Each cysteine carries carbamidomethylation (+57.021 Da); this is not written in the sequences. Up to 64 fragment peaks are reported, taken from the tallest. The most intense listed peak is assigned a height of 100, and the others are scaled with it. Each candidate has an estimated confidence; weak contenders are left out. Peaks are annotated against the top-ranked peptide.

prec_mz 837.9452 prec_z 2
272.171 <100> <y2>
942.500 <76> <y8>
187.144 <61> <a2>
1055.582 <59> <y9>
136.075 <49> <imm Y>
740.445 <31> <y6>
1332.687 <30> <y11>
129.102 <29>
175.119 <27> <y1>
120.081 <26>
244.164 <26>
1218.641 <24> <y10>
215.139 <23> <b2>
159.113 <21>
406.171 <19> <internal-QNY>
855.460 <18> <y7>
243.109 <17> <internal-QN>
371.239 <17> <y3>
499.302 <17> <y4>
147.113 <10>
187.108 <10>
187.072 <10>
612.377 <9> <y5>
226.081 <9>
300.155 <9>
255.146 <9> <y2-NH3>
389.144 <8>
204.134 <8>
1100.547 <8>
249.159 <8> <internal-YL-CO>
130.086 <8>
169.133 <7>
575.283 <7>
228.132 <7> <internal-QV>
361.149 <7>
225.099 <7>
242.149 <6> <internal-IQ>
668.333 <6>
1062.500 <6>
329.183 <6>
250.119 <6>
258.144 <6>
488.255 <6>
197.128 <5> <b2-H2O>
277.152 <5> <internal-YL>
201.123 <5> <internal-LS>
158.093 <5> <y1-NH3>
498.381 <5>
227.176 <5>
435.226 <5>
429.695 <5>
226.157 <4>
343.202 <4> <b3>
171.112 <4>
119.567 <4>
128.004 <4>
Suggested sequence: TIQNYLSDQIQVPR
Assignment confidence: 99%
PTMs: none
Precursor mass error: +1.3 ppm
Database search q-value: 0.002
Neutral mass: 1673.876 Da
Order not shown by the fragments: T1-I2

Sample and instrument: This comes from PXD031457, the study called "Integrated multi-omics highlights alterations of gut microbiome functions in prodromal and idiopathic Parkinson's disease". Sample conditions: organism: human gut metagenome; material: feces. Proteins were digested with trypsin. Acquisition instrument: Q Exactive HF.